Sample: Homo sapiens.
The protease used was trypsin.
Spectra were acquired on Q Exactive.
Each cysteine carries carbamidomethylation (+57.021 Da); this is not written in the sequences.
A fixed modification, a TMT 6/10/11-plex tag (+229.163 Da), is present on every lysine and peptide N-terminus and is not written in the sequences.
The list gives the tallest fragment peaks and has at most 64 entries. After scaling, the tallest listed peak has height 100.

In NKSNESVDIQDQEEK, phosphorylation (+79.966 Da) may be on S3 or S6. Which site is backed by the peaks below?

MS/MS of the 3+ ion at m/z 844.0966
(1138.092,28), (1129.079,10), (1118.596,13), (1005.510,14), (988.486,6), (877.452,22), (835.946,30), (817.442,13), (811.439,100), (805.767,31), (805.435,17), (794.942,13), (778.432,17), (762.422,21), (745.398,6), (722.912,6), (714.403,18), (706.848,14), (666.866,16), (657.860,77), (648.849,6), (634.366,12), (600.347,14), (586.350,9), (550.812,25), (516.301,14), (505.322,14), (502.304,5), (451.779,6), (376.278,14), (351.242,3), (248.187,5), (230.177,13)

Ion(s) b4++ at 451.779 and b5++ at 516.301: match for S6, no match for S3. The modification is placed on S6, which gives NKSNES[+79.9663]VDIQDQEEK.

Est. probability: 0.99
Explained peaks: b2++ at 351.24; y1 at 376.28; b4++ at 451.78; y2 at 505.32; b5++ at 516.30; b6-H3PO4++ at 550.81; b7-H3PO4++ at 600.35; y3 at 634.37; b8-H3PO4++ at 657.86; b8++ at 706.85; b9-H3PO4++ at 714.40; y4-NH3 at 745.40; y4 at 762.42; b10-H3PO4++ at 778.43; precursor-H3PO4+++ at 811.44; b11-H3PO4++ at 835.95; y5 at 877.45; y6-NH3 at 988.49; y6 at 1005.51; y7 at 1118.60